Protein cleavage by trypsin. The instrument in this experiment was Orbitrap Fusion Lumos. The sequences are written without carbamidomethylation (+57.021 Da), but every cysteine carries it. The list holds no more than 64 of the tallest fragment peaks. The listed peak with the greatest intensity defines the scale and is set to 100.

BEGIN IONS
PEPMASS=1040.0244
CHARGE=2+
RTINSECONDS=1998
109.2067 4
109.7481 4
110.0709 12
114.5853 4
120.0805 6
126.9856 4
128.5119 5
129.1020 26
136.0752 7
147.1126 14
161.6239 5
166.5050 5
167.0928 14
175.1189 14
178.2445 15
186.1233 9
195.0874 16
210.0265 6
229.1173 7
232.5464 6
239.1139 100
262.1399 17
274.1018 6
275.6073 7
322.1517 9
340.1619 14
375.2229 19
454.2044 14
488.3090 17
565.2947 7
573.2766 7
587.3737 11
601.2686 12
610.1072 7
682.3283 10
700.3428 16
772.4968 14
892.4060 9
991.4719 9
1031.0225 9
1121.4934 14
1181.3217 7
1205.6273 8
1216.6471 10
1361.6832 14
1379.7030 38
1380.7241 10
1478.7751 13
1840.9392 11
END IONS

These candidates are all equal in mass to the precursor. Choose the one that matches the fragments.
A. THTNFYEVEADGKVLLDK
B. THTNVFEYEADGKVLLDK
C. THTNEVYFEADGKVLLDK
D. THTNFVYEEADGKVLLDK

Chosen: D (THTNFVYEEADGKVLLDK).

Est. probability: 0.99
Fragment ions:
ion	m/z
immonium H	110.07
immonium F	120.08
y1-H2O	129.10
immonium Y	136.08
y1	147.11
GK internal	186.12
LD internal	229.12
b2	239.11
y2	262.14
b3-H2O	322.15
b3	340.16
y3	375.22
b4	454.20
y4	488.31
a5	573.28
y5	587.37
b5	601.27
b6-H2O	682.33
b6	700.34
y7	772.50
precursor-H2O++	1031.02
b9	1121.49
y11	1216.65
y12-H2O	1361.68
y12	1379.70
y13	1478.78
y16	1840.94